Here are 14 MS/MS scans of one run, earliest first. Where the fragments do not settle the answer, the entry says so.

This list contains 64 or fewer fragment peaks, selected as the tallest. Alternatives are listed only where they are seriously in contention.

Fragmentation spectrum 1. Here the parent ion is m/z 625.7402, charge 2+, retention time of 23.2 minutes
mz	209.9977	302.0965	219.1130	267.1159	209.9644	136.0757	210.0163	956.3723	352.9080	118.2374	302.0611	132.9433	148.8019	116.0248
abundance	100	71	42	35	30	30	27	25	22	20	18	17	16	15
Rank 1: YMEEM[Oxidation]EM[Oxidation]QK (55%)
Neutral mass: 1249.466 Da
Ion assignments:
267.1159 a2
136.0757 imm Y
956.3723 y7

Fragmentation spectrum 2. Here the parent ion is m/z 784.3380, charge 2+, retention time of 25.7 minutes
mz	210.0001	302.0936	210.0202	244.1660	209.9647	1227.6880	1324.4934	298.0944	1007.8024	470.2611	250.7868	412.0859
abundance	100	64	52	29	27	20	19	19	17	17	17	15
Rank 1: HC[Carbamidomethyl]ENEAVEEPEPK (90%)
Formula: C64H98N18O26S
Neutral mass: 1566.661 Da
Ion assignments:
244.1660 y2
1324.4934 b11
298.0944 b2
470.2611 y4

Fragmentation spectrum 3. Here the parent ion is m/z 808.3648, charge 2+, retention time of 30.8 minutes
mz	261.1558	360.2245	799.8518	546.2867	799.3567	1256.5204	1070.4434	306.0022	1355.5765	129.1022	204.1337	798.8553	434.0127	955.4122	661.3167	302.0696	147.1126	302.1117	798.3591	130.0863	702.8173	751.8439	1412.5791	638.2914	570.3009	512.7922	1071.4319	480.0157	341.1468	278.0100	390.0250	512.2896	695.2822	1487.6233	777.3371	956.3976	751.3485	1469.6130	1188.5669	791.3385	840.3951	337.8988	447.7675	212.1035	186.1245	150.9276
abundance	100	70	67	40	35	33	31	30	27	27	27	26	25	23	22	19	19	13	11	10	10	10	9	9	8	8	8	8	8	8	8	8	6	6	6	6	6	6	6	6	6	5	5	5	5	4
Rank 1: NPELRDDDDGEVGGK (99%)
Formula: C64H102N20O29
Neutral mass: 1614.715 Da
Ion assignments:
261.1558 y3
360.2245 y4
799.8518 p-NH3²⁺
546.2867 y6
799.3567 p-H2O²⁺
1256.5204 b11
1070.4434 b9
1355.5765 b12
129.1022 y1-H2O
204.1337 y2
955.4122 b8
661.3167 y7
147.1126 y1
130.0863 y1-NH3
702.8173 y13²⁺
751.8439 y14²⁺ isotope
1412.5791 b13
638.2914 y12²⁺
341.1468 b3
751.3485 y14²⁺
1469.6130 b14
840.3951 b7
212.1035 b2
186.1245 y2-H2O

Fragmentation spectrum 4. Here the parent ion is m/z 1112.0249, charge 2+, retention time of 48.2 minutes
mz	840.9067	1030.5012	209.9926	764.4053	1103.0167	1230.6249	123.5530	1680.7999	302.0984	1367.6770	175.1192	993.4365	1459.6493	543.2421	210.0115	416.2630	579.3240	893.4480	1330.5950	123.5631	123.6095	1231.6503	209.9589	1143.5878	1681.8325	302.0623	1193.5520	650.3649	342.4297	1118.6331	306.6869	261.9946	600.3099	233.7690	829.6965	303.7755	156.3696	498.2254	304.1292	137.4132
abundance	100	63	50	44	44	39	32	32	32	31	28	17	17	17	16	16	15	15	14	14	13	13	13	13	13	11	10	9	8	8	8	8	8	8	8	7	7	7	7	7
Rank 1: IGENEPSEHSIHENAYGLAR (99%)
Formula: C94H143N29O34
Neutral mass: 2222.035 Da
Ion assignments:
840.9067 y15²⁺
1030.5012 y9
764.4053 y7
1103.0167 p-H2O²⁺
1230.6249 y11
1680.7999 y15
1367.6770 y12
175.1192 y1
993.4365 b9
1459.6493 b13
543.2421 b5
416.2630 y4
579.3240 y5
893.4480 y8
1330.5950 b12
1143.5878 y10
1193.5520 b11
650.3649 y6

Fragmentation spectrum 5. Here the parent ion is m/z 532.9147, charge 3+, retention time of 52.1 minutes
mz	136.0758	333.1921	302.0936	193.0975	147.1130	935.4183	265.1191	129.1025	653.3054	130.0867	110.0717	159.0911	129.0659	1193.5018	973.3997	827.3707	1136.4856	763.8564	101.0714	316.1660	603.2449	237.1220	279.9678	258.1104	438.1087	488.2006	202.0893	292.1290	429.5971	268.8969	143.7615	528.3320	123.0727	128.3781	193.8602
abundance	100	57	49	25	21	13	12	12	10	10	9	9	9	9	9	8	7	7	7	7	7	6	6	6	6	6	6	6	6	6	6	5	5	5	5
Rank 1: AGYEQISERDDWK (90%)
Formula: C69H101N19O25
Neutral mass: 1595.722 Da
Ion assignments:
136.0758 imm Y
333.1921 y2
147.1130 y1
935.4183 y7
129.1025 y1-H2O
653.3054 y10²⁺
130.0867 y1-NH3
159.0911 imm W
129.0659 b2
101.0714 a2
316.1660 y2-NH3
258.1104 internal EQ
292.1290 b3

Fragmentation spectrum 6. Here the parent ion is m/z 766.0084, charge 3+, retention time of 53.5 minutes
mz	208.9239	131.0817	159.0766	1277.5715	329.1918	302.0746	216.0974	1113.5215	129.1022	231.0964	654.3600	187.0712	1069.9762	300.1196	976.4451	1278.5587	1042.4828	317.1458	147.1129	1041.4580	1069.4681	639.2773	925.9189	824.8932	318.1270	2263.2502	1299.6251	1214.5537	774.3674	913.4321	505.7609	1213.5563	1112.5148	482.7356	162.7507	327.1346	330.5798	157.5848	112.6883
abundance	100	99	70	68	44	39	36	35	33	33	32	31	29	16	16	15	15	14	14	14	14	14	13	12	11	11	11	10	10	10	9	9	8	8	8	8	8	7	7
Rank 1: SAGETDSTAAKPADDDM[Oxidation]VELEK (90%)
Formula: C92H150N24O42S
Neutral mass: 2295.003 Da
Ion assignments:
131.0817 a2
159.0766 b2
1277.5715 y11
216.0974 b3
129.1022 y1-H2O
1069.9762 y20²⁺ isotope
976.4451 y18²⁺
147.1129 y1
1069.4681 y20²⁺
639.2773 y11²⁺
925.9189 y17²⁺
824.8932 y15²⁺
1214.5537 y11-CH4SO isotope
774.3674 y14²⁺
1213.5563 y11-CH4SO
327.1346 b4-H2O

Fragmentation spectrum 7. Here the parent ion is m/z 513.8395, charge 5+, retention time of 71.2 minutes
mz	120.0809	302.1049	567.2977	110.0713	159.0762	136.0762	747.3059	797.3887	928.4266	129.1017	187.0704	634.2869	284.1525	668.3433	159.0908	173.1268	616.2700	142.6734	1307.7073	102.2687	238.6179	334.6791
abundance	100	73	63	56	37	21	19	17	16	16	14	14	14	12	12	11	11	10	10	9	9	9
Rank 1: DADKWMFAGHEVHIMETPGHTR (90%)
Formula: C112H165N33O33S2
Neutral mass: 2564.161 Da
Ion assignments:
120.0809 imm F
567.2977 y5
110.0713 imm H
159.0762 a2
747.3059 b6
797.3887 y7
928.4266 y8
187.0704 b2
284.1525 y5²⁺
668.3433 y6
159.0908 imm W
616.2700 b5
334.6791 y6²⁺

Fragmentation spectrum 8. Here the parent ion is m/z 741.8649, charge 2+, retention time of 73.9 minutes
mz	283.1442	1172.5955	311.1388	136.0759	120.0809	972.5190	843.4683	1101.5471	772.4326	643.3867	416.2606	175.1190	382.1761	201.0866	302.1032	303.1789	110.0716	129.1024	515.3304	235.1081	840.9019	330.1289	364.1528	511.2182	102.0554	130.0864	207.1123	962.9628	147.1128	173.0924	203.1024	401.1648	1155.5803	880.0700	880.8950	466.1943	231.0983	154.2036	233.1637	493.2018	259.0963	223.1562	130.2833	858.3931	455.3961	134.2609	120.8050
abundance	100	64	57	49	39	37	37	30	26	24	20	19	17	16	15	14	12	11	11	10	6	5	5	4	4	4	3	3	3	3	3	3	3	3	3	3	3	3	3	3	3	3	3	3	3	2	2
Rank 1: FYAEEAEQVLQR (99%)
Formula: C66H99N17O22
Neutral mass: 1481.715 Da
Ion assignments:
283.1442 a2
1172.5955 y10
311.1388 b2
136.0759 imm Y
120.0809 imm F
972.5190 y8
843.4683 y7
1101.5471 y9
772.4326 y6
643.3867 y5
416.2606 y3
175.1190 y1
382.1761 b3
201.0866 internal AE
303.1789 y2
515.3304 y4
235.1081 internal YA
330.1289 internal AEE
364.1528 internal YAE
511.2182 b4
102.0554 imm E
207.1123 internal YA-CO
173.0924 internal AE-CO
401.1648 internal AEEA
493.2018 b4-H2O

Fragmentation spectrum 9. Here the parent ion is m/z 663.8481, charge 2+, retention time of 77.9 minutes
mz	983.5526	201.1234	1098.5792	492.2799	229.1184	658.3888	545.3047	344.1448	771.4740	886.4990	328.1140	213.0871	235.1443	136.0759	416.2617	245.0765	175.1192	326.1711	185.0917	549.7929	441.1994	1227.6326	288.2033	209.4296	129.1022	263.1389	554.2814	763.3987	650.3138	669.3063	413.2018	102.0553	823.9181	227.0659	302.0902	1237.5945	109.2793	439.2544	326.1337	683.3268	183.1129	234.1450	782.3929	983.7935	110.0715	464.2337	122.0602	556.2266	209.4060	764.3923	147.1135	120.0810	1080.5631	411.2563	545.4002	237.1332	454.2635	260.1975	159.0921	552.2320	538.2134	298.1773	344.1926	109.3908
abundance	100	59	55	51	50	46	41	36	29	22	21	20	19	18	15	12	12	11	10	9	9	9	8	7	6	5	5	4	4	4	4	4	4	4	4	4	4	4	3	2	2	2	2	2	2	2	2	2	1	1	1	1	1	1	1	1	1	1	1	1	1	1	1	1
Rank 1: VEDPDLLEQIR (99%)
Formula: C57H95N15O21
Neutral mass: 1325.682 Da
Ion assignments:
983.5526 y8
201.1234 a2
1098.5792 y9
492.2799 y8²⁺
229.1184 b2
658.3888 y5
545.3047 y4
344.1448 b3
771.4740 y6
886.4990 y7
328.1140 internal DPD
213.0871 internal DP
416.2617 y3
245.0765 internal ED
175.1192 y1
326.1711 internal PDL
185.0917 internal DP-CO
549.7929 y9²⁺
441.1994 b4
1227.6326 y10
288.2033 y2
669.3063 b6
413.2018 a4
102.0553 imm E
227.0659 internal ED-H2O
439.2544 internal PDLL
326.1337 b3-H2O
782.3929 b7
556.2266 b5
1080.5631 y9-H2O
538.2134 b5-H2O

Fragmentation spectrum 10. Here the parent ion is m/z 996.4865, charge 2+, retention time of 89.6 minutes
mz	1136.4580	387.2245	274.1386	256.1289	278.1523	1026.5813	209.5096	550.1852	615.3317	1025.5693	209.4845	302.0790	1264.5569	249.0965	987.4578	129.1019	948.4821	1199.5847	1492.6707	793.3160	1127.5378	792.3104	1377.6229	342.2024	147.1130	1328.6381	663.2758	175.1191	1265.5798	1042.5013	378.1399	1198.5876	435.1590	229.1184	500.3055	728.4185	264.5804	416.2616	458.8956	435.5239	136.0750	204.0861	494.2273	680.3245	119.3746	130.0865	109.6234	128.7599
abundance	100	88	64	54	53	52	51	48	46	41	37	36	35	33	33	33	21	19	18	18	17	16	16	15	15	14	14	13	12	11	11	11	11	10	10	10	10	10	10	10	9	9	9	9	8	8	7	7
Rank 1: SSVLIDIKPWDDETDMK (99%)
Formula: C87H138N20O31S
Neutral mass: 1990.958 Da
Ion assignments:
1136.4580 y9
387.2245 b4
274.1386 b3
256.1289 b3-H2O
278.1523 y2
615.3317 b6
1264.5569 y10
129.1019 y1-H2O
1492.6707 y12
1377.6229 y11
342.2024 internal LID
147.1130 y1
229.1184 internal ID
500.3055 b5
728.4185 b7
494.2273 y4
680.3245 y11-H2O²⁺
130.0865 y1-NH3

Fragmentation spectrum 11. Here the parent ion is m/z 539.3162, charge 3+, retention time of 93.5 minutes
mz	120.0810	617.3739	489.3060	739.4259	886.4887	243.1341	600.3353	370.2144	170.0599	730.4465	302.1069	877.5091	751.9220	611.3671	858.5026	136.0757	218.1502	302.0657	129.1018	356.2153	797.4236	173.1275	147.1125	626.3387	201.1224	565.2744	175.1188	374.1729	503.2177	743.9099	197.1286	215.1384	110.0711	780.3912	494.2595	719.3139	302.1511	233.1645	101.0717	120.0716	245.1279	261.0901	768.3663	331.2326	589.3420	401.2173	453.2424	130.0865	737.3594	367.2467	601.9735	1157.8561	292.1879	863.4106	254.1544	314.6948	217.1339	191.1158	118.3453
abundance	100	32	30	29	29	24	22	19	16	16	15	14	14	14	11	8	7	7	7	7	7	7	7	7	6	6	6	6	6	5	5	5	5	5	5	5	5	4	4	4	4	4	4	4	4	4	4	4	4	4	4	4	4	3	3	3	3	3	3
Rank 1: LPRPFQFLQGTIAK (99%)
Formula: C77H122N20O18
Neutral mass: 1614.927 Da
Ion assignments:
120.0810 imm F
617.3739 y6
489.3060 y5
739.4259 b6
886.4887 b7
600.3353 y6-NH3
370.2144 b6²⁺
730.4465 y7
877.5091 y8
751.9220 y13²⁺
611.3671 b5
858.5026 a7
218.1502 y2
129.1018 y1-H2O
147.1125 y1
626.3387 internal PRPFQ
201.1224 y2-NH3
175.1188 b3-H2O²⁺
197.1286 internal TI-H2O
215.1384 internal TI
101.0717 imm Q
245.1279 internal PF
331.2326 y3
130.0865 y1-NH3
367.2467 b3
217.1339 internal PF-CO

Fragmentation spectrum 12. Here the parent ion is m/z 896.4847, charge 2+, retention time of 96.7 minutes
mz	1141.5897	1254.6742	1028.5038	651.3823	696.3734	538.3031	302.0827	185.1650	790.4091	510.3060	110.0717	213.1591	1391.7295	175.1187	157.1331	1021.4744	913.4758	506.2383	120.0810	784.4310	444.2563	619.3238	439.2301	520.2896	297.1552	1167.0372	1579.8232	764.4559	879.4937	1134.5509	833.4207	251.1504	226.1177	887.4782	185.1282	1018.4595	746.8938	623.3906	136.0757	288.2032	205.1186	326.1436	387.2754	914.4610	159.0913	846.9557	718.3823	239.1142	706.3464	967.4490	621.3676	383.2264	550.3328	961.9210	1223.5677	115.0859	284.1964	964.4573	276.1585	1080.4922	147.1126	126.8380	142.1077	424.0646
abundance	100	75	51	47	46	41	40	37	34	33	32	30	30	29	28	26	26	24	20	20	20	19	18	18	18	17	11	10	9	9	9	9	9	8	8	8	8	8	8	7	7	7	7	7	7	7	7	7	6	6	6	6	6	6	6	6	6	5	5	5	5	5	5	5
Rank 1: VISTHLLDEYAYVLR (99%)
Formula: C83H130N20O24
Neutral mass: 1790.955 Da
Ion assignments:
1141.5897 y9
1254.6742 y10
1028.5038 y8
651.3823 b6
696.3734 y11²⁺
538.3031 b5
185.1650 a2
790.4091 y13²⁺
510.3060 a5
110.0717 imm H
213.1591 b2
1391.7295 y11
175.1187 y1
913.4758 y7
506.2383 y8-NH3²⁺
784.4310 y6
619.3238 y10-NH3²⁺
439.2301 internal ISTH
520.2896 b5-H2O
1579.8232 y13
764.4559 b7
879.4937 b8
251.1504 internal HL
887.4782 p-H2O²⁺
746.8938 y12²⁺
623.3906 a6
136.0757 imm Y
288.2032 y2
326.1436 internal STH
387.2754 y3
846.9557 y14²⁺
239.1142 internal TH
621.3676 y5
383.2264 b4-H2O
550.3328 y4

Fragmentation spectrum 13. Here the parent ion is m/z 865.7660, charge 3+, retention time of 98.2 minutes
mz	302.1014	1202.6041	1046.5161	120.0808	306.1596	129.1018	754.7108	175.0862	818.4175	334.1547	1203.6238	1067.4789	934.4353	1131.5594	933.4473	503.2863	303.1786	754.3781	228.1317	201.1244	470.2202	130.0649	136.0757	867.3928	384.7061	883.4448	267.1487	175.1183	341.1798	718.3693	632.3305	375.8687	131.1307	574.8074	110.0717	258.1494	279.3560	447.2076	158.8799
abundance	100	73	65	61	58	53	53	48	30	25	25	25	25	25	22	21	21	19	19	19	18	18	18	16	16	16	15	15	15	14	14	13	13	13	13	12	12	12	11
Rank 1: GEESVHQSNVLNVGVLDWESLQR (90%)
Formula: C111H175N33O39
Neutral mass: 2594.276 Da
Ion assignments:
1202.6041 y10
1046.5161 y8
818.4175 y6
1067.4789 b10
933.4473 y7
503.2863 y4
303.1786 y2
175.1183 y1
632.3305 y5
110.0717 imm H

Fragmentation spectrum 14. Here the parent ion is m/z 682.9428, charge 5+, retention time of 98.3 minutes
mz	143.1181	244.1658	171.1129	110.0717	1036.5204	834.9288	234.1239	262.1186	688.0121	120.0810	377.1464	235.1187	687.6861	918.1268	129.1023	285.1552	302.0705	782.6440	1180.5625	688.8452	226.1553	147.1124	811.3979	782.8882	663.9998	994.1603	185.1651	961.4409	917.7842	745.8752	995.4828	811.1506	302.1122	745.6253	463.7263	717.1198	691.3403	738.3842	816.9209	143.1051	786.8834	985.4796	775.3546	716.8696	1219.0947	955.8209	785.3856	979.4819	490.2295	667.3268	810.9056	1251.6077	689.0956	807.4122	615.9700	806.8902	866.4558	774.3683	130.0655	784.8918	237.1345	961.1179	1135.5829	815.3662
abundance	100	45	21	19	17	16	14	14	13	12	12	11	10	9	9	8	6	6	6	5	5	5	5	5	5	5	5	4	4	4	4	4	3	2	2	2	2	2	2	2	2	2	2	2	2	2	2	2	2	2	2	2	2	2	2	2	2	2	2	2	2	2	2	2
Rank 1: GINFDLPHVIEDAPSHPGIEHVGGDMFVSVPK (90%)
Formula: C154H232N40O46S
Neutral mass: 3409.678 Da
Ion assignments:
143.1181 a2
244.1658 y2
171.1129 b2
110.0717 imm H
1036.5204 y10
834.9288 y16²⁺
234.1239 internal NF-CO
262.1186 internal NF
120.0810 imm F
377.1464 internal NFD
235.1187 internal PH
687.6861 y20³⁺
918.1268 y26³⁺ isotope
129.1023 y1-H2O
285.1552 b3
226.1553 y2-H2O
147.1124 y1
811.3979 b23³⁺
663.9998 y19³⁺
961.4409 b27³⁺
917.7842 y26³⁺
995.4828 y19²⁺
691.3403 internal PHVIED
979.4819 y9
490.2295 internal INFD
667.3268 b12-NH3²⁺
237.1345 internal HV
1135.5829 y11

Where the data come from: The sample comes from Arabidopsis thaliana. Sample conditions: strain: Columbia-0; genotype: wild type. Peptides were generated by digestion with trypsin. Spectra were recorded on Q Exactive HF using HCD fragmentation.